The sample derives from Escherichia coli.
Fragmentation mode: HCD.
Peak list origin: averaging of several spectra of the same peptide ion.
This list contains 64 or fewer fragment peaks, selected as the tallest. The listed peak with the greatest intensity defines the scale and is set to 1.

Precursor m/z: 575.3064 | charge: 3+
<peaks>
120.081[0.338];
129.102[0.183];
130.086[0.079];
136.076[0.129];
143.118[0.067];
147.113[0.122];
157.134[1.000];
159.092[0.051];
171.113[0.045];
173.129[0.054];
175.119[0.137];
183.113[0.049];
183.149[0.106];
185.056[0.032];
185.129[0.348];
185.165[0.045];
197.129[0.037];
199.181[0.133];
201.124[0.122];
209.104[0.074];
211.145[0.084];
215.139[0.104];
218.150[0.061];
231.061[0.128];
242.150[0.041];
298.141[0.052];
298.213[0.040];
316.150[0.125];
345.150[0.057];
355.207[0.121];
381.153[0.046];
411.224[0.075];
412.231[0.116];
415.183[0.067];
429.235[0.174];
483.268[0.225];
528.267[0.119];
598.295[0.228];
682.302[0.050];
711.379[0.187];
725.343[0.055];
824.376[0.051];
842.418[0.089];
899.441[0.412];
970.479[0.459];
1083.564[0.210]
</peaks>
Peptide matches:
#1 AIIN[+0.9840]DILAGMLDAGHAK	firm
Elemental formula: C75H126N20O24S
Calculated monoisotopic mass: 1722.8975 Da
Explained intensity: 68%
Backbone bonds with an ion: 14 of 16
From protein: UDP-N-acetylmuramoyl-L-alanyl-D-glutamate--2,6-diaminopimelate ligase (murE, P22188)
Location: 423-439
Organism: Escherichia coli
Order taken from the database: A1-I2, N4-D5
Annotated peaks:
<peaks>
120.081[0.338] [n/a];
129.102[0.183] [y1-18];
130.086[0.079] [y1-17];
136.076[0.129] [n/a];
143.118[0.067] [n/a];
147.113[0.122] [y1];
157.134[1.000] [a2];
159.092[0.051] [n/a];
171.113[0.045] [n/a];
173.129[0.054] [n/a];
175.119[0.137] [n/a];
183.113[0.049] [n/a];
183.149[0.106] [n/a];
185.056[0.032] [n/a];
185.129[0.348] [b2];
185.165[0.045] [n/a];
197.129[0.037] [n/a];
199.181[0.133] [n/a];
201.124[0.122] [y2-17];
209.104[0.074] [int HA];
211.145[0.084] [n/a];
215.139[0.104] [n/a];
218.150[0.061] [y2];
231.061[0.128] [int N[+0.9840]D];
242.150[0.041] [int LAG];
298.141[0.052] [n/a];
298.213[0.040] [b3];
316.150[0.125] [n/a];
345.150[0.057] [n/a];
355.207[0.121] [y3];
381.153[0.046] [int DAGH];
411.224[0.075] [n/a];
412.231[0.116] [y4];
415.183[0.067] [n/a];
429.235[0.174] [n/a];
483.268[0.225] [y5];
528.267[0.119] [b5];
598.295[0.228] [y6];
682.302[0.050] [n/a];
711.379[0.187] [y7];
725.343[0.055] [n/a];
824.376[0.051] [n/a];
842.418[0.089] [y8];
899.441[0.412] [y9];
970.479[0.459] [y10];
1083.564[0.210] [y11]
</peaks>